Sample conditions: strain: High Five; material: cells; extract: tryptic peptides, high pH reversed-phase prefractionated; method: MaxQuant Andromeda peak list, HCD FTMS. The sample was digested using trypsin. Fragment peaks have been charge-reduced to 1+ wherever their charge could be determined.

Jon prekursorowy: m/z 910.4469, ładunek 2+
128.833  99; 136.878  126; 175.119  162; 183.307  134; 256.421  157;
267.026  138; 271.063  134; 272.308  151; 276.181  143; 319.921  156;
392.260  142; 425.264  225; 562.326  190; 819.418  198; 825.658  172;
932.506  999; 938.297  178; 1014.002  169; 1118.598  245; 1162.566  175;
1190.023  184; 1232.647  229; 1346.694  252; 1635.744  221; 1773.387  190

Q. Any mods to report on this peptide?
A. Yes: carbamidomethylation on C3.

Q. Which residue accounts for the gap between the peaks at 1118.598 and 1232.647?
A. The two peaks differ by 114.049; this matches asparagine (N), residue mass 114.043.

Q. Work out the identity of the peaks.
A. y1 = 175.119, y3 = 425.264, y4 = 562.326, y6 = 819.418, y7 = 932.506, y9 = 1118.598, y10 = 1232.647, y11 = 1346.694, y13 = 1635.744

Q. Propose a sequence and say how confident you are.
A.
* ALC[Carbamidomethyl]ENNSVLQEHHLR - 99%

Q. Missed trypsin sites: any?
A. None were missed.

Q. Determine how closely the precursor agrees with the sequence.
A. m/z (calc) = 910.4470; error = -0.1 ppm.

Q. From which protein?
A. Nucleolar protein 12-like (LOC113494859, A0A7E5VLF4, Trichoplusia ni), residues 503 to 517.

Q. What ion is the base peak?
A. m/z 932.506: y7, the last 7 residues (LQEHHLR), charge 1+.